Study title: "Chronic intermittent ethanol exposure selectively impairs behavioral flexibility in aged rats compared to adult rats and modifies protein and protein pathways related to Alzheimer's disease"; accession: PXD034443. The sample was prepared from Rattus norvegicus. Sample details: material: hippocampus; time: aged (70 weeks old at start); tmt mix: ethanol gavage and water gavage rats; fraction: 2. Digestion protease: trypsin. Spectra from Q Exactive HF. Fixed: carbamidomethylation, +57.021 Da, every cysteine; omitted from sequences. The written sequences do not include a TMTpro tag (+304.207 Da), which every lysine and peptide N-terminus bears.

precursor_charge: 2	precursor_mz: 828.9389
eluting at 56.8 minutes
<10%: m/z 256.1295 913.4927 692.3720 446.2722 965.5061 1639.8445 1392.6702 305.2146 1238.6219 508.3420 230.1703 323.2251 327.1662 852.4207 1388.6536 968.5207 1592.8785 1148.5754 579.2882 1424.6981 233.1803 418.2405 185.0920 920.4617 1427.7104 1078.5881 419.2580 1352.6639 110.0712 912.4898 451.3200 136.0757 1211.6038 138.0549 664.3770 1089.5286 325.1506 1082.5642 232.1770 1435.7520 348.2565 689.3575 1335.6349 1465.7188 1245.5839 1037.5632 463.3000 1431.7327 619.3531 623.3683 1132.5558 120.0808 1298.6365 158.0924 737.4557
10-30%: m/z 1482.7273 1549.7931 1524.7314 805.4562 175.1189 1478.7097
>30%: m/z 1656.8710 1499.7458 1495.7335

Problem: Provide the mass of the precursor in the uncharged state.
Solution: Evaluating 2 × (m/z − 1.00728) gives 1655.863 Da.

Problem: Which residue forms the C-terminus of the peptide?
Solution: That is arginine (R).

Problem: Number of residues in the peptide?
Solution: Residues: 11.

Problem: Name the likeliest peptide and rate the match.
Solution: NCILYNESLAR
Assignment confidence: 99%

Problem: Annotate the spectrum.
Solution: 1656.8710: prec | 805.4562: b4 | 175.1189: y1 | 692.3720: b3 | 446.2722: y4 | 965.5061: y8 | 305.2146: cleaved tag | 1238.6219: y10 | 852.4207: y7 | 968.5207: b5 | 579.2882: b2 | 1078.5881: y9 | 419.2580: b1 | 136.0757: Imm-Y | 1211.6038: b7 | 664.3770: a3 | 1082.5642: b6 | 689.3575: y6 | 1465.7188: b10-NH3 | 1298.6365: b8 | 158.0924: y1-NH3

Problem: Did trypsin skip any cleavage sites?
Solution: No site was missed.

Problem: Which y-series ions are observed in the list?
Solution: y1, y4, y6, y7, y8, y9 and y10.

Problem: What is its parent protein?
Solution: Mitogen-activated protein kinase kinase kinase kinase (Map4k3, A0A0G2JVZ8), residues 394 to 404.